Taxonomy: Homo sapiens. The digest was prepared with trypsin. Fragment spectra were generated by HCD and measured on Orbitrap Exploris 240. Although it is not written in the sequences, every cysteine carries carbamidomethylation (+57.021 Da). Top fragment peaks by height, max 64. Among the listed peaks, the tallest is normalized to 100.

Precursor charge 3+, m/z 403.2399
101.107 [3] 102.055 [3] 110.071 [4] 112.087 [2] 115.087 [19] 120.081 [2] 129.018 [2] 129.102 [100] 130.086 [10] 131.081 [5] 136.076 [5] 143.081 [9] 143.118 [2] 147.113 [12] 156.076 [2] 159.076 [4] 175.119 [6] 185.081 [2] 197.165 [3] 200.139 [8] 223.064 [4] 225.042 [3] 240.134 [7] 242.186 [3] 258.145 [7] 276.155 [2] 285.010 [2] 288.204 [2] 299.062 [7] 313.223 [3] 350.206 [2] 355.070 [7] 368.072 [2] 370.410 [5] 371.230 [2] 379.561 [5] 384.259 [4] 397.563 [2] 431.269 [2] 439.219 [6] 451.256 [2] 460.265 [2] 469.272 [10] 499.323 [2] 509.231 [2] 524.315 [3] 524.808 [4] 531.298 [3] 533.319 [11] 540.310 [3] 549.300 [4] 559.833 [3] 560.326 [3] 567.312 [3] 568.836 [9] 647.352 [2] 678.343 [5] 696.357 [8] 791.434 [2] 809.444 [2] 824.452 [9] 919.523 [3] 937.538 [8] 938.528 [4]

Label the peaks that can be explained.
- imm. K, 101.107
- imm. E, 102.055
- a2, 115.087
- y1-H2O, 129.102
- y1-NH3, 130.086
- imm. Y, 136.076
- b2, 143.081
- y1, 147.113
- AK internal, 200.139
- KL internal, 242.186
- y2-H2O, 258.145
- y2, 276.155
- AKL internal, 313.223
- LKE internal, 371.230
- y9 3+, 379.561
- b4, 384.259
- precursor-NH3 3+, 397.563
- y3, 439.219
- y7-H2O 2+, 460.265
- y7 2+, 469.272
- KLKE internal, 499.323
- y8-H2O 2+, 524.315
- y8-NH3 2+, 524.808
- b9 2+, 531.298
- y8 2+, 533.319
- y4-H2O, 549.300
- y9-H2O 2+, 559.833
- y9-NH3 2+, 560.326
- y4, 567.312
- y9 2+, 568.836
- y5-H2O, 678.343
- y5, 696.357
- y6, 824.452
- y7-H2O, 919.523
- y7, 937.538

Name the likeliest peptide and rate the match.
AAKLKEKYEK (0.99)